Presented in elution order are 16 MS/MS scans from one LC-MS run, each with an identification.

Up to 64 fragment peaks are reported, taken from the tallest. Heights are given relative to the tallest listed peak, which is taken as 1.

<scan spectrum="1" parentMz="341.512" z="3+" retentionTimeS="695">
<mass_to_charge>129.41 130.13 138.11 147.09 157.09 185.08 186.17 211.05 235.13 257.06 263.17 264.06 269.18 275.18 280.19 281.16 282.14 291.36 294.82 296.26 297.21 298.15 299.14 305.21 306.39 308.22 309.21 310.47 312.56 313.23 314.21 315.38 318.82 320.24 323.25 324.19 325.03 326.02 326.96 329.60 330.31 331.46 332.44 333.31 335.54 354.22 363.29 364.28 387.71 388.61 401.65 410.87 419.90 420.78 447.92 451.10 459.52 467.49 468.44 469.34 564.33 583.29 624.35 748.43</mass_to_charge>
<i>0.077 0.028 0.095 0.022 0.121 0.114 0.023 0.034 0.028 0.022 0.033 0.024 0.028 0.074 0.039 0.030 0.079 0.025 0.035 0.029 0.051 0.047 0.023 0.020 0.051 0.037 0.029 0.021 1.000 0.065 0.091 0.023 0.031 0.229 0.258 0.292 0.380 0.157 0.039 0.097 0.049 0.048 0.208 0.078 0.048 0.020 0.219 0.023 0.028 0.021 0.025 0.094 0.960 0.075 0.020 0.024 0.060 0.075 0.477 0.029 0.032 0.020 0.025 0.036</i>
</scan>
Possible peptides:
#1 SPLTSM(+15.99)DKK (99%)
Assignments: y1+ = 147.09, y2+ = 275.18, y2++ = 138.11, y5+ = 624.35, y6++ = 363.29, y7++ = 419.90, y8++ = 468.44, b2+ = 185.08, b7+ = 748.43, y7-H2O++ = 410.87, a2+ = 157.09, y5++ or y8+++ = 312.56

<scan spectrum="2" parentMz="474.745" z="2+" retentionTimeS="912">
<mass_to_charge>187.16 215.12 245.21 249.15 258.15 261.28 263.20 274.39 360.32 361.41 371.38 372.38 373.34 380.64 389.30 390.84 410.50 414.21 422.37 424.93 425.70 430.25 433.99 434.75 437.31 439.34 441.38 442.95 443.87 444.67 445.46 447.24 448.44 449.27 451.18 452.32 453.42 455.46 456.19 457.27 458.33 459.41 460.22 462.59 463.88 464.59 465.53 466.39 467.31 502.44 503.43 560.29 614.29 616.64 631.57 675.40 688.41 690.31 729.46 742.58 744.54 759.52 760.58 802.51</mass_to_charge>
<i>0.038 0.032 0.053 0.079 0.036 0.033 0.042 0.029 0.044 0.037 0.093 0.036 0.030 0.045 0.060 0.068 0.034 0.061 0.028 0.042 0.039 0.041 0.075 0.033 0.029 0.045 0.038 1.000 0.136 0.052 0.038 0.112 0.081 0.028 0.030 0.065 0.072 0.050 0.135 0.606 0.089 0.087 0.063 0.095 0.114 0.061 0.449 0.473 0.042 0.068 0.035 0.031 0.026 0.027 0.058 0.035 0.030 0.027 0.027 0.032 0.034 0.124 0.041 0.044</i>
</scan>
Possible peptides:
#1 (+42.01)-M(+15.99)QEIKNK (99%)
Assignments: y2+ = 261.28, y3+ = 389.30, y4+ = 502.44, y6+ = 759.52, b3+ = 447.24, b4+ = 560.29, b5+ = 688.41, b6+ = 802.51, b3-NH3+ = 430.25, y3-H2O+ or y6-H2O++ = 371.38, parent-H2O++ = 465.53, y6+ iso1 = 760.58

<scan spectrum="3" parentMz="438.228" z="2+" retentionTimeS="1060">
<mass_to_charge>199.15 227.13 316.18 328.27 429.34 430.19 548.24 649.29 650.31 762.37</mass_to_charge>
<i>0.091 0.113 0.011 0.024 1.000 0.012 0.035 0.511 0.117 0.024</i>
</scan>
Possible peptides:
#1 ILTGDNDK (90%)
Assignments: y5+ = 548.24, y6+ = 649.29, y7+ = 762.37, b2+ = 227.13, b3+ = 328.27, a2+ = 199.15, parent-H2O++ = 429.34, y6+ iso1 = 650.31

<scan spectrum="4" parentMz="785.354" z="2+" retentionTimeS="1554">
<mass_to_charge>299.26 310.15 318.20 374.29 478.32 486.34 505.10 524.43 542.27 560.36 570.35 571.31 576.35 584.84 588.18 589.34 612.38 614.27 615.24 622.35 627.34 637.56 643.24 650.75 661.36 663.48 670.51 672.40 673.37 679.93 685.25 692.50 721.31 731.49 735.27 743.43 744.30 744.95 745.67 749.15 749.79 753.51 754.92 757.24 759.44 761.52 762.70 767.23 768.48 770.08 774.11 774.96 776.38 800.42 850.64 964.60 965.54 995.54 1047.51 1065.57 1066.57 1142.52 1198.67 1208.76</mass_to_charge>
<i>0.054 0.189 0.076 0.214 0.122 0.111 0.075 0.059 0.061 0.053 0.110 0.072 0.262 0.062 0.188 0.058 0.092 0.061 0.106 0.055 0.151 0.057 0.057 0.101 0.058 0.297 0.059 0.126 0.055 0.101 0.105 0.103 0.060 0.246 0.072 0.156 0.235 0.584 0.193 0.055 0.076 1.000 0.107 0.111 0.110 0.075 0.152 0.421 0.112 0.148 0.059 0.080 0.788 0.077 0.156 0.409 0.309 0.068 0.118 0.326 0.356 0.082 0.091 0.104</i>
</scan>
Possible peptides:
#1 EDM(+15.99)LTGESDDVSKK (98%)
Assignments: y5+ = 576.35, y9+ = 964.60, y10+ = 1065.57, b4+ = 505.10, b11+ = 1208.76, y7-NH3+ = 761.52, y10-H2O+ = 1047.51, b3-H2O+ = 374.29, b5-H2O+ = 588.18, b6+ or y12++ = 663.48, parent-H2O++ = 776.38, b5-H2O+ iso1 = 589.34, y9+ iso1 = 965.54

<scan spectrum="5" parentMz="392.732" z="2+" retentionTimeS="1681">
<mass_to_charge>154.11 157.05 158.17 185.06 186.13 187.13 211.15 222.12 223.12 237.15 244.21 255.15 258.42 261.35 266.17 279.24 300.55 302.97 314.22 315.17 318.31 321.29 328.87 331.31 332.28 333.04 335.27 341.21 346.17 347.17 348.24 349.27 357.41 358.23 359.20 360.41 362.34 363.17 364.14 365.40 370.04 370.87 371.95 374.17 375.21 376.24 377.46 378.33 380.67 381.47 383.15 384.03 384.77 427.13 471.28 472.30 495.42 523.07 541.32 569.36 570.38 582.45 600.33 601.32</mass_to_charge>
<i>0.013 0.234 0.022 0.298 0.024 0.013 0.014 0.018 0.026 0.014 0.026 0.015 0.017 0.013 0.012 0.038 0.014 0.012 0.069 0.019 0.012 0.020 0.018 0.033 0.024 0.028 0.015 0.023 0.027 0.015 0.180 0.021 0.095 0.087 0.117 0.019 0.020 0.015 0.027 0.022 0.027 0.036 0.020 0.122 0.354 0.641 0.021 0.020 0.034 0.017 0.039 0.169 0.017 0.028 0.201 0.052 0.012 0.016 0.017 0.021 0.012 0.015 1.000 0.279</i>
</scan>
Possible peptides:
#1 ALEINPK (95%)
Assignments: y2+ = 244.21, y3+ = 358.23, y4+ = 471.28, y5+ = 600.33, y6++ = 357.41, b2+ = 185.06, b3+ = 314.22, y3-NH3+ = 341.21, y6-H2O++ = 348.24, a2+ = 157.05, parent-H2O++ = 384.03, y4+ iso1 = 472.30, y5+ iso1 = 601.32

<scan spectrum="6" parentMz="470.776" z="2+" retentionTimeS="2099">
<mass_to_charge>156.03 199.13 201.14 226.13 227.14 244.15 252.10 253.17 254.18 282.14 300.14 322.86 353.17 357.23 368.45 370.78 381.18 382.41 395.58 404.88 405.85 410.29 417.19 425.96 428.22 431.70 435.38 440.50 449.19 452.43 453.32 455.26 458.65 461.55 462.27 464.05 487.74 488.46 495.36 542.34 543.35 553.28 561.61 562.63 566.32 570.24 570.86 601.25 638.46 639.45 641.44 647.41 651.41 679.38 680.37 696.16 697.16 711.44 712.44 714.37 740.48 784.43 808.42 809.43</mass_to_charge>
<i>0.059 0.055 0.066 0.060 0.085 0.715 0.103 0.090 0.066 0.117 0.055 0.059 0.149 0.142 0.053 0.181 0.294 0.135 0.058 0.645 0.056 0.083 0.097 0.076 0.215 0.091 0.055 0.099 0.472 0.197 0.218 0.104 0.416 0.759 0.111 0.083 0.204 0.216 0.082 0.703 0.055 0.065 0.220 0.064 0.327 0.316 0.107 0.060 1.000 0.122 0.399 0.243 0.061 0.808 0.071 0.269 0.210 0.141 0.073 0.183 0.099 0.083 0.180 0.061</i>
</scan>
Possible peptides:
#1 EAVVNAIPK (99%)
Assignments: y2+ = 244.15, y3+ = 357.23, y4+ = 428.22, y5+ = 542.34, y6+ = 641.44, y7+ = 740.48, y7++ = 370.78, b2+ = 201.14, b3+ = 300.14, y2-H2O+ = 226.13, y2-NH3+ = 227.14, b3-H2O+ = 282.14, b4-H2O+ = 381.18, b6-H2O+ = 566.32, b7-H2O+ = 679.38, parent-H2O++ = 461.55, y5+ iso1 = 543.35

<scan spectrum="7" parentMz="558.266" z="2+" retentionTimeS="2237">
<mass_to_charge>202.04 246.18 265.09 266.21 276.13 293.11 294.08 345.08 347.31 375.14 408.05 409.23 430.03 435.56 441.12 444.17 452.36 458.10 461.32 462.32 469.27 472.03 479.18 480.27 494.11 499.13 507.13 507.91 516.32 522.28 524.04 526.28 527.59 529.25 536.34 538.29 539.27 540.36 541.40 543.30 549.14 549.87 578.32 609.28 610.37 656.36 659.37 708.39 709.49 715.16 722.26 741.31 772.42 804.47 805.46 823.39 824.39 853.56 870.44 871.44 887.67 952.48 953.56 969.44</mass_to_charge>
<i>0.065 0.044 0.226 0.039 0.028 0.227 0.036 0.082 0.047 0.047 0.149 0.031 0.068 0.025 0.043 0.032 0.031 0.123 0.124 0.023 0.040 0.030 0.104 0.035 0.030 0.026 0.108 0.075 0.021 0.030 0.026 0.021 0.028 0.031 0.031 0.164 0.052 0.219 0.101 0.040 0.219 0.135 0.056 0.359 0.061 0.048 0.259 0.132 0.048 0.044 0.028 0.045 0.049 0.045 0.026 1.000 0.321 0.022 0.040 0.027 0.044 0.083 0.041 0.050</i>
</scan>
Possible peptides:
#1 YEDVAYEVK (99%)
Assignments: y2+ = 246.18, y3+ = 375.14, y4+ = 538.29, y5+ = 609.28, y6+ = 708.39, y7+ = 823.39, y8+ = 952.48, b2+ = 293.11, b3+ = 408.05, b4+ = 507.13, b5+ = 578.32, b6+ = 741.31, b7+ = 870.44, b8+ = 969.44, a2+ = 265.09, a4+ = 479.18, parent-H2O++ = 549.14, b3+ iso1 = 409.23, y4+ iso1 = 539.27, y5+ iso1 = 610.37, y6+ iso1 = 709.49, y7+ iso1 = 824.39, b7+ iso1 = 871.44, y8+ iso1 = 953.56

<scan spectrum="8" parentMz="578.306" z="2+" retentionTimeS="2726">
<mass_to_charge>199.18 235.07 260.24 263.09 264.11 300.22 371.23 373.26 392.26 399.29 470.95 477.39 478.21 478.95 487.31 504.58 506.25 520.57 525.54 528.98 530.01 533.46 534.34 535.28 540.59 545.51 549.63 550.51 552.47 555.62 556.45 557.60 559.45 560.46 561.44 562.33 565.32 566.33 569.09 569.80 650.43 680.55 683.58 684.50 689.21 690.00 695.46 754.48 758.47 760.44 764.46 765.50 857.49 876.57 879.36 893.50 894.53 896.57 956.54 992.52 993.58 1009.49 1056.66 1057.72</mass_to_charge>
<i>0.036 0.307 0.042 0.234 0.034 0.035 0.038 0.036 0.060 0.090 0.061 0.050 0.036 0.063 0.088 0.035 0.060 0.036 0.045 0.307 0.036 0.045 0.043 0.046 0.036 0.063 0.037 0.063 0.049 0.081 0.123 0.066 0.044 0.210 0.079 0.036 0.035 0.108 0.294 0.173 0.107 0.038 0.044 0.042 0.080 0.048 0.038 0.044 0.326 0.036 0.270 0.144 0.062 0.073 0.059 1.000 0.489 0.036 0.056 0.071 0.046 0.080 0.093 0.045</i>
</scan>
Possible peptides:
#1 VYENYNLIK (99%)
Assignments: y2+ = 260.24, y3+ = 373.26, y4+ = 487.31, y5+ = 650.43, y6+ = 764.46, y7+ = 893.50, y8+ = 1056.66, y8++ = 528.98, b2+ = 263.09, b3+ = 392.26, b4+ = 506.25, b7+ = 896.57, b8+ = 1009.49, y7-NH3+ = 876.57, b7-NH3+ = 879.36, b8-NH3+ = 992.52, a2+ = 235.07, parent-H2O++ = 569.09, y6+ iso1 = 765.50, y7+ iso1 = 894.53, b8-NH3+ iso1 = 993.58, y8+ iso1 = 1057.72

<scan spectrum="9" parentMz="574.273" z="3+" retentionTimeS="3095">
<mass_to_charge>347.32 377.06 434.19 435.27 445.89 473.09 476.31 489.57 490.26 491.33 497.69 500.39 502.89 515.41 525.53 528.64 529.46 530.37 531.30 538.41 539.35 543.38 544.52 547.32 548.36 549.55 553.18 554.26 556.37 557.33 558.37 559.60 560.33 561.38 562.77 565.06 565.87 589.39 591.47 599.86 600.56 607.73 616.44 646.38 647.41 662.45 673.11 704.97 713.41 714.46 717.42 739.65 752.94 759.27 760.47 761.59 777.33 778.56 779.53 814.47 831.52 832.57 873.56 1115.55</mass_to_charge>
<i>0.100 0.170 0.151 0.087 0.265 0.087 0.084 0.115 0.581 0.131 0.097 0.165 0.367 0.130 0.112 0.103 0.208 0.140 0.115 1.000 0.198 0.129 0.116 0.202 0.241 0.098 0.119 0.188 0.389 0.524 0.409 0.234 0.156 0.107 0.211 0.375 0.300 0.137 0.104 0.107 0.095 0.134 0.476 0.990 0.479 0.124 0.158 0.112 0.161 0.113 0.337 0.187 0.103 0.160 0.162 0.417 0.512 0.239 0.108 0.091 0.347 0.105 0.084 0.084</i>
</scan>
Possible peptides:
#1 QM(+15.99)SIDADLNAGVIDDK (99%)
Assignments: y3+ = 377.06, y4+ = 490.26, y5+ = 589.39, y6+ = 646.38, y7+ = 717.42, y8+ = 831.52, y9++ = 473.09, b4+ = 476.31, b6+ = 662.45, b7+ = 777.33, b8++ = 445.89, b9++ = 502.89, b10++ = 538.41, b12++ = 616.44, b13++ = 673.11, y8-NH3+ = 814.47, b10-H2O++ = 529.46, y4+ iso1 = 491.33, y6+ iso1 = 647.41, y8+ iso1 = 832.57

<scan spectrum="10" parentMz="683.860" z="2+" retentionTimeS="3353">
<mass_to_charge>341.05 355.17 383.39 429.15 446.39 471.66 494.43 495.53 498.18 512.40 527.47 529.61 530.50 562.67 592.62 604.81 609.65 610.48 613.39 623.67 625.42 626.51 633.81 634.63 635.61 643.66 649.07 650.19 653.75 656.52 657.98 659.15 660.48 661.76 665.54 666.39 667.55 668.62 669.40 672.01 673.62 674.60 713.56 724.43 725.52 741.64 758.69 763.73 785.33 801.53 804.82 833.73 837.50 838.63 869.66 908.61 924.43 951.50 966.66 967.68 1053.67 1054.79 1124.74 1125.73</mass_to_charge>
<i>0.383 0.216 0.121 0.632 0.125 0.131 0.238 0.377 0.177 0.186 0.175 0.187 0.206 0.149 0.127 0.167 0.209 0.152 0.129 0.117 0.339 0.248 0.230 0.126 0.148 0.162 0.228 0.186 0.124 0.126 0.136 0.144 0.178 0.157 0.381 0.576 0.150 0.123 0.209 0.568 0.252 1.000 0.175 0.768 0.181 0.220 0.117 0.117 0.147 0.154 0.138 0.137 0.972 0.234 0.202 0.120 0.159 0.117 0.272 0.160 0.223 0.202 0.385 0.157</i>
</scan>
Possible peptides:
#1 EIASEIDYSIVK (99%)
Assignments: y4+ = 446.39, y5+ = 609.65, y6+ = 724.43, y7+ = 837.50, y8+ = 966.66, y9+ = 1053.67, y9++ = 527.47, y10+ = 1124.74, b5+ = 530.50, b6+ = 643.66, b4-H2O+ = 383.39, b5-H2O+ = 512.40, b6-H2O+ = 625.42, parent-H2O++ = 674.60, y6+ iso1 = 725.52, y7+ iso1 = 838.63, y8+ iso1 = 967.68, y10+ iso1 = 1125.73

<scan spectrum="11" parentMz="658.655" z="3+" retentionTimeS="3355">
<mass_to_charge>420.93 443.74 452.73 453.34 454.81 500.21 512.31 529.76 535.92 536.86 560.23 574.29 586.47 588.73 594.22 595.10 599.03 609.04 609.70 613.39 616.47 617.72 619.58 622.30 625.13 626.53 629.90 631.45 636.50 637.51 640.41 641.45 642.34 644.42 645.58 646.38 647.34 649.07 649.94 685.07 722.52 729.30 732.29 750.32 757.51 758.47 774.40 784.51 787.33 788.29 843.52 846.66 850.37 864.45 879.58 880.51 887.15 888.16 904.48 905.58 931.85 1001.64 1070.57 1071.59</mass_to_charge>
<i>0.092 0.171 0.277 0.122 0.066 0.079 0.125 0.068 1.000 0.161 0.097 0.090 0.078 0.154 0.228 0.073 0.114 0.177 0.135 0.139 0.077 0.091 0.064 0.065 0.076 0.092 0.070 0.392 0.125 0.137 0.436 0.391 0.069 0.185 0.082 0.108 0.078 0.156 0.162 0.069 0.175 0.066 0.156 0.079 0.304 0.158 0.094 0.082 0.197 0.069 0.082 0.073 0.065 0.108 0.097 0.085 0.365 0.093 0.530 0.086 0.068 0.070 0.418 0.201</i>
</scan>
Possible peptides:
#1 KTSDVLLM(+15.99)PGEEFSYNK (98%)
Assignments: y6+ = 787.33, y9+ = 1070.57, y9++ = 535.92, y12++ = 722.52, b6+ = 644.42, b7+ = 757.51, b8+ = 904.48, b8++ = 452.73, b9+ = 1001.64, b10++ = 529.76, b8-H2O++ = 443.74, b12-H2O++ = 649.94, b6+ iso1 = 645.58, b7+ iso1 = 758.47, y6+ iso1 = 788.29, b8+ iso1 = 905.58, y9+ iso1 = 1071.59

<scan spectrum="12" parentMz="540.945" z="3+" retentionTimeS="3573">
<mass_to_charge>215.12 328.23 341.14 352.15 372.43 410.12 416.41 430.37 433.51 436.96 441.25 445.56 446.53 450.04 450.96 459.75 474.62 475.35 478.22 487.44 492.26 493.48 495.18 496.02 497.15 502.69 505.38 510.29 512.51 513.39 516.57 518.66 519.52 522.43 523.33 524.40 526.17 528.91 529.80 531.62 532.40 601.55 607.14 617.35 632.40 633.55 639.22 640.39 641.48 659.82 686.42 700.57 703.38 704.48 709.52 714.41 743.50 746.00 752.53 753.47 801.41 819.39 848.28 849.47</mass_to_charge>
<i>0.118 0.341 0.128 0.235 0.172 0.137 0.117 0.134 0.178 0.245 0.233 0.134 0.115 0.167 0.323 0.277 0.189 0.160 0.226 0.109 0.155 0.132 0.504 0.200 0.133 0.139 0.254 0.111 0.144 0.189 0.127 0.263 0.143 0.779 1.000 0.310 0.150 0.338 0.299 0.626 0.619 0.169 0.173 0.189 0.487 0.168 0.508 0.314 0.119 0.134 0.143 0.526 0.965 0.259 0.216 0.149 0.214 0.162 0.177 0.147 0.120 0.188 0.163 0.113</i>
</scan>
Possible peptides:
#1 LFNELDSVANNTVGK (90%)
Assignments: y6+ = 632.40, y7+ = 703.38, y7++ = 352.15, y9++ = 445.56, b5+ = 617.35, b7+ = 819.39, b8++ = 459.75, b9++ = 495.18, b12++ = 659.82, b13++ = 709.52, b6-H2O+ = 714.41, b8-H2O++ = 450.96, b13-H2O++ = 700.57, y6+ iso1 = 633.55, y7+ iso1 = 704.48

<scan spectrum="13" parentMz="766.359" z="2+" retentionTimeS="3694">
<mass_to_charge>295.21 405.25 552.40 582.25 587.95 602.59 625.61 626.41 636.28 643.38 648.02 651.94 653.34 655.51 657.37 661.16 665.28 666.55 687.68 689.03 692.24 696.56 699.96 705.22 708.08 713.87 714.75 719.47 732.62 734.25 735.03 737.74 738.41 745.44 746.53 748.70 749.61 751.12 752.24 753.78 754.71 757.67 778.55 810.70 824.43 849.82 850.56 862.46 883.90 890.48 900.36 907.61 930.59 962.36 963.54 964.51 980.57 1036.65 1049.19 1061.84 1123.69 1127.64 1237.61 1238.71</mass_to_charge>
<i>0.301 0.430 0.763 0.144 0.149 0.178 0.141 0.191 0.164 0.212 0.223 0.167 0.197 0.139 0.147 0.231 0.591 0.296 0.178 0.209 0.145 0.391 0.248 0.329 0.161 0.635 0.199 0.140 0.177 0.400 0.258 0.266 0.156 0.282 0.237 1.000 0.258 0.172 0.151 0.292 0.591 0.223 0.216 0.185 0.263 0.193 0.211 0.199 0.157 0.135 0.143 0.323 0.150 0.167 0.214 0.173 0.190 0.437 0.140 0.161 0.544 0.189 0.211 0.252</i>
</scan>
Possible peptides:
#1 M(+15.99)FNSEEILFGNSK (99%)
Assignments: y4+ = 405.25, y5+ = 552.40, y6+ = 665.28, y7+ = 778.55, y8+ = 907.61, y9+ = 1036.65, y10+ = 1123.69, y11+ = 1237.61, b2+ = 295.21, b8+ = 980.57, b9+ = 1127.64, b8-NH3+ = 963.54, parent-H2O++ = 757.67

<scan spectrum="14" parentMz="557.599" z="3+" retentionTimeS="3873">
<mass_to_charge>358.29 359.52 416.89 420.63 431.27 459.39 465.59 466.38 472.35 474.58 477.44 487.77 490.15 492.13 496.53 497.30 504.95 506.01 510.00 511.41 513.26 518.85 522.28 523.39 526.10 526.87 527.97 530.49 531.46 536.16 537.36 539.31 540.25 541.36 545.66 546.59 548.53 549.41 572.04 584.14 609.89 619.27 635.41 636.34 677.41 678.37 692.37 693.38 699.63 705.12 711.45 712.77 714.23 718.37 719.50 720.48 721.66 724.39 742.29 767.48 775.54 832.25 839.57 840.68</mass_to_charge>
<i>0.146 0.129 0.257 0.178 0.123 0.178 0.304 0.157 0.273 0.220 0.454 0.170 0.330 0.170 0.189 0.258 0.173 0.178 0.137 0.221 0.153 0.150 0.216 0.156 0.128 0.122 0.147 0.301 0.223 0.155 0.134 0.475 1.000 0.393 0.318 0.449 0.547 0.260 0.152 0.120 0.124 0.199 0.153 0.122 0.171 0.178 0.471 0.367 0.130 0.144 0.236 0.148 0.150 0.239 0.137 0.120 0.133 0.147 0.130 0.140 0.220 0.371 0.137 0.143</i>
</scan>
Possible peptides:
#1 IDFENVNFGYNPNK (99%)
Assignments: y3+ = 358.29, y4+ = 472.35, y5+ = 635.41, y6+ = 692.37, y8++ = 477.44, b5+ = 619.27, b6+ = 718.37, b7++ = 416.89, b8++ = 490.15, b9++ = 518.85, b6+ iso1 = 719.50

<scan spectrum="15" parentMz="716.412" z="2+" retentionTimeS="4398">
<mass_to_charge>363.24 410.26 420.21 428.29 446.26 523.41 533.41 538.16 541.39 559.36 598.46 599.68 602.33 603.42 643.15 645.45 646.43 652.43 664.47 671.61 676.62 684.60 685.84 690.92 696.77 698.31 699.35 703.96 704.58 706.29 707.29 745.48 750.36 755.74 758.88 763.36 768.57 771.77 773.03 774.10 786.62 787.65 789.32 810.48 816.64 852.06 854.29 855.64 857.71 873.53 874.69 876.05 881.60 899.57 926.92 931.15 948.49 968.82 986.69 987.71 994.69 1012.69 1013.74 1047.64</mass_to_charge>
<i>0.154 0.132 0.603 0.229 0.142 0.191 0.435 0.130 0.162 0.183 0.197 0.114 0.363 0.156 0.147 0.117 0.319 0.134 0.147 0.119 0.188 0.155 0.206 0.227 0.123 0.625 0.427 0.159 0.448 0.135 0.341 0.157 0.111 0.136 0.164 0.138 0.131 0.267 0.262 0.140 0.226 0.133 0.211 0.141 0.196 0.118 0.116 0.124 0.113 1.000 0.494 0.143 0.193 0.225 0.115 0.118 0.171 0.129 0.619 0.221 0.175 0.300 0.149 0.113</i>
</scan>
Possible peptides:
#1 SGSTIIGAVLLGTSR (99%)
Assignments: y3+ = 363.24, y4+ = 420.21, y5+ = 533.41, y6+ = 646.43, y7+ = 745.48, y8+ = 816.64, y9+ = 873.53, y10+ = 986.69, b5+ = 446.26, b6+ = 559.36, b10+ = 899.57, b11+ = 1012.69, b5-H2O+ = 428.29, b6-H2O+ = 541.39, b10-H2O+ = 881.60, b11-H2O+ = 994.69, parent-H2O++ = 707.29, y9+ iso1 = 874.69, y10+ iso1 = 987.71, b11+ iso1 = 1013.74

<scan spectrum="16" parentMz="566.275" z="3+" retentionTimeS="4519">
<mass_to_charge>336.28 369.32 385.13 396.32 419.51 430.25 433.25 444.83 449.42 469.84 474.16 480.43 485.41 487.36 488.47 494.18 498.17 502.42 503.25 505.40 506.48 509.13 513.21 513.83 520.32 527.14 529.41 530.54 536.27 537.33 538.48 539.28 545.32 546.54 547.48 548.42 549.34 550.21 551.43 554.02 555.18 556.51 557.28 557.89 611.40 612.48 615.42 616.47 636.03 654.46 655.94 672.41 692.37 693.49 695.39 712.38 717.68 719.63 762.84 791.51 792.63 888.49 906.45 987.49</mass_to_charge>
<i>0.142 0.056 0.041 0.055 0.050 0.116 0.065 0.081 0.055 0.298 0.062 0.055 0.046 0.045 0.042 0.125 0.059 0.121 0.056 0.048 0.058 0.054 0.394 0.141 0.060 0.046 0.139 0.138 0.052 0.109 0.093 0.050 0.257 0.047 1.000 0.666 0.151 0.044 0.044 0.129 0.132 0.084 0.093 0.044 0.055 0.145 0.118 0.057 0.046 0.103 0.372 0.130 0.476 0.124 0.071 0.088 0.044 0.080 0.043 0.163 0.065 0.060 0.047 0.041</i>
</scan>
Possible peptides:
#1 GDTLSVVSM(+15.99)VFDPEGK (99%)
Assignments: y4+ = 430.25, y5+ = 545.32, y6+ = 692.37, y7+ = 791.51, y8++ = 469.84, y9++ = 513.21, y11++ = 612.48, y12++ = 655.94, y13++ = 712.38, b7+ = 672.41, b9+ = 906.45, y10-H2O++ = 554.02, b7-H2O+ = 654.46, b9-H2O+ = 888.49, b9-H2O++ = 444.83, b10-H2O+ = 987.49, y6+ iso1 = 693.49, y7+ iso1 = 792.63

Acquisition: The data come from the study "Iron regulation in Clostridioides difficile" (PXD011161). Biological source: Clostridioides difficile 050-P50-2011. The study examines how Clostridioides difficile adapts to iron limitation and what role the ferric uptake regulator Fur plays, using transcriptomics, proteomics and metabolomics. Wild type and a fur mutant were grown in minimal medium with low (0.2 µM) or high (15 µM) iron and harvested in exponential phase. Recorded for this sample: material: cells (cytoplasmic proteome); genotype: wild type; treatment: high iron; dose: 15 µM iron; time: exponential growth phase; medium: Clostridium difficile minimal medium (CDMM). The digesting enzyme was trypsin. Setup: LTQ Orbitrap Elite, CID. MS2 resolution: low (0.5 m/z tolerance).